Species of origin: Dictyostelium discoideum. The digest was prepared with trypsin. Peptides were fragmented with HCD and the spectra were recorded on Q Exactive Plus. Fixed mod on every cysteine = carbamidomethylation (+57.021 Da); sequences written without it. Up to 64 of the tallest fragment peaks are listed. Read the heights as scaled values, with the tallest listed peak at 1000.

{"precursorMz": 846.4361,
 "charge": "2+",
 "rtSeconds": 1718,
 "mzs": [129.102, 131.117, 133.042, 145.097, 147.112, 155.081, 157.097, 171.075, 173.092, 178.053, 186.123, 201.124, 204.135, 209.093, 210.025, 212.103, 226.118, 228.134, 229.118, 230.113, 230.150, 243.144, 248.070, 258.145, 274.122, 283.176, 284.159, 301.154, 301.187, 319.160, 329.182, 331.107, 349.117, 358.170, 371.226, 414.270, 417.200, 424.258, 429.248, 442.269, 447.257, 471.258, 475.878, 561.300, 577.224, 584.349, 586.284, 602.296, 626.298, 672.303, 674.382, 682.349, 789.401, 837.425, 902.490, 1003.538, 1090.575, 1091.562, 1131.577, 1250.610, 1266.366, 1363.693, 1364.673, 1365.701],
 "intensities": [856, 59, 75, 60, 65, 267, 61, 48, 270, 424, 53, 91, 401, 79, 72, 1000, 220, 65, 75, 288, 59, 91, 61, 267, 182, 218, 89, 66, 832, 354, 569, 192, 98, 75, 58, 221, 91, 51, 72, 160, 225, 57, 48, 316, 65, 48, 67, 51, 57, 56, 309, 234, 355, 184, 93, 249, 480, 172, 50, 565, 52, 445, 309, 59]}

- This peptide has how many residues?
  16 residues.

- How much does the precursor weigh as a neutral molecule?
  1690.858 Da, the result of (m/z minus 1.00728) times 2.

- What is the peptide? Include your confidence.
  ATGVLCSTIDINKDGK
Reliability: very strong, 99%

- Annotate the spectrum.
  212.103 = b3-H2O; 129.102 = y1-H2O; 301.187 = a4; 329.182 = b4; 1250.610 = y11; 1090.575 = y10; 1363.693 = y12; 204.135 = y2; 789.401 = y7; 319.160 = y3; 561.300 = y5; 674.382 = y6; 230.113 = b3; 173.092 = b2; 155.081 = b2-H2O; 258.145 = internal-TGV; 1003.538 = y9; 682.349 = y12^2; 447.257 = y4; 414.270 = a5; 331.107 = internal-CST-H2O; 837.425 = parent-H2O^2; 274.122 = internal-LC; 442.269 = b5; 349.117 = internal-CST; 902.490 = y8; 201.124 = internal-ID-CO; 417.200 = internal-STID; 243.144 = internal-NK; 133.042 = immonium C(cam); 229.118 = internal-ID; 358.170 = internal-NKD; 429.248 = y4-H2O; 301.154 = y3-H2O; 147.112 = y1; 228.134 = internal-IN; 157.097 = internal-GV; 248.070 = internal-CS; 145.097 = a2; 371.226 = internal-TGVL; 471.258 = internal-DINK; 186.123 = y2-H2O; 424.258 = b5-H2O; 602.296 = b6; 1131.577 = b11

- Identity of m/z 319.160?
  For m/z 319.160, the assignment is y3: the last 3 residues (DGK), charge 1+.

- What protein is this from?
  Calcium-binding protein C (cbpC, Q54QT7), residues 49 to 64.

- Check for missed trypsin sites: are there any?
  1; cleavage was missed after K13.

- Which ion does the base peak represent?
  For m/z 212.103, the assignment is b3-H2O: the first 3 residues (ATG), charge 1+ after loss of water.